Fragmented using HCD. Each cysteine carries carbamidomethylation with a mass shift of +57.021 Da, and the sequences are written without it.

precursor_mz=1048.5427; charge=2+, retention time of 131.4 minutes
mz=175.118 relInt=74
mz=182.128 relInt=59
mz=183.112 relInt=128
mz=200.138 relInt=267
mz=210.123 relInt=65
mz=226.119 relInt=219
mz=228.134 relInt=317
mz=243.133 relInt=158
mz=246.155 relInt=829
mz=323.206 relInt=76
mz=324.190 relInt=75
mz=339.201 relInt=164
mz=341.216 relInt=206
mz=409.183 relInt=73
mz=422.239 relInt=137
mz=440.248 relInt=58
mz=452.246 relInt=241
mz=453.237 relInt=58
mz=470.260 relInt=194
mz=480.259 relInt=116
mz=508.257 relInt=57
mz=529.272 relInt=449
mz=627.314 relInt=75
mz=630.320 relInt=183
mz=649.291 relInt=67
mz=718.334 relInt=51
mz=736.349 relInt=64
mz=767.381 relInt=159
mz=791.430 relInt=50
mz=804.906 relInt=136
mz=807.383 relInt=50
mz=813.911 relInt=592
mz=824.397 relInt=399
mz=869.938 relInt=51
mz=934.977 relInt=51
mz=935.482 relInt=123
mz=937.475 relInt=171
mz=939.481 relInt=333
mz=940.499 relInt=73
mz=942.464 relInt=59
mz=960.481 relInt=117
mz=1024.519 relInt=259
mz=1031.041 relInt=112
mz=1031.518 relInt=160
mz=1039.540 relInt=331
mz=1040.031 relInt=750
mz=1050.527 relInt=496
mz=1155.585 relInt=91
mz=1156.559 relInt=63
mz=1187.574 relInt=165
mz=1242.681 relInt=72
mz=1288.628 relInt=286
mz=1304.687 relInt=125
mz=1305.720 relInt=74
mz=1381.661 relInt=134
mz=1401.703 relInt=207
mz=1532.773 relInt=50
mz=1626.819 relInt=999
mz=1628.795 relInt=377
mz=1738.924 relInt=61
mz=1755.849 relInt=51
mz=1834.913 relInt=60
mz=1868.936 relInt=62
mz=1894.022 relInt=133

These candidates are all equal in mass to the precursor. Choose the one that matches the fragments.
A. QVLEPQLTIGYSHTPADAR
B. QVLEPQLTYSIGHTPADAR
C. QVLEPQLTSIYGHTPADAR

B: QVLEPQLTYSIGHTPADAR.

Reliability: 99%
Interpreted peaks: 175.12 -> y(1), 200.14 -> a(2), 210.12 -> b(2)-H2O, 226.12 -> internal PQ, 228.13 -> b(2), 243.13 -> internal LE, 246.16 -> y(2), 323.21 -> b(3)-H2O, 324.19 -> b(3)-NH3, 339.20 -> internal PQL, 341.22 -> b(3), 440.25 -> internal PQLT, 452.25 -> b(4)-H2O, 453.24 -> b(4)-NH3, 470.26 -> b(4), 529.27 -> y(5), 630.32 -> y(6), 767.38 -> y(7), 791.43 -> b(7)-NH3, 804.91 -> y(15)-H2O++, 807.38 -> y(8)-NH3, 813.91 -> y(15)++, 824.40 -> y(8), 934.98 -> y(17)++, 937.48 -> y(9), 1024.52 -> y(10), 1039.54 -> p-H2O++, 1040.03 -> p-NH3++, 1187.57 -> y(11), 1288.63 -> y(12), 1401.70 -> y(13), 1626.82 -> y(15), 1755.85 -> y(16), 1868.94 -> y(17)